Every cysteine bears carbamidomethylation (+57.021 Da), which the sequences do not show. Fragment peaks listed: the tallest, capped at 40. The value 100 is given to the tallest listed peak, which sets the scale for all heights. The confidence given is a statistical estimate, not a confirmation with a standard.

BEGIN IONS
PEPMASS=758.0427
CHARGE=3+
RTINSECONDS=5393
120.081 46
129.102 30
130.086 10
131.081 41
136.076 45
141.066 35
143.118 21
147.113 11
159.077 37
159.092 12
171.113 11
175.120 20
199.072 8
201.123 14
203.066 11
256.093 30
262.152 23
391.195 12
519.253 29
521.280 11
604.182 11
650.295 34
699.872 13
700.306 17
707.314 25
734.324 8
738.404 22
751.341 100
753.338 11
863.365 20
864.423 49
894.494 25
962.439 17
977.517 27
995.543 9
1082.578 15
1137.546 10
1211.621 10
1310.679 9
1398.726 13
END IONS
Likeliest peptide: WGEAGAQYVVESTGVFTTIEK
ID confidence: 90%
Chemical formula: C103H154N24O34
Theoretical neutral mass: 2271.1059 Da
Explained intensity: 33%
Bonds covered: 9 of 20
Measured neutral mass: 2271.106 Da
Order not fixed by the main ion series: W1-Q7, G14-V15, F16-E20
Peak identities: {"y1": 147.113, "y6": 738.404, "y8": 894.494, "y9": 995.543, "y10": 1082.578, "y11": 1211.621, "y12": 1310.679, "b7": 700.306, "b8": 863.365, "b9": 962.439, "y1-H2O": 129.102, "y1-NH3": 130.086, "Imm-F": 120.081, "Imm-Y": 136.076, "Imm-W": 159.092}

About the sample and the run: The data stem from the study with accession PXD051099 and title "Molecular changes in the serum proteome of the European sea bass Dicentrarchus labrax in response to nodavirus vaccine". The analysed material came from Dicentrarchus labrax. Conditions of this sample: material: blood serum. The protease here was trypsin. Acquisition was done on Orbitrap Exploris 480.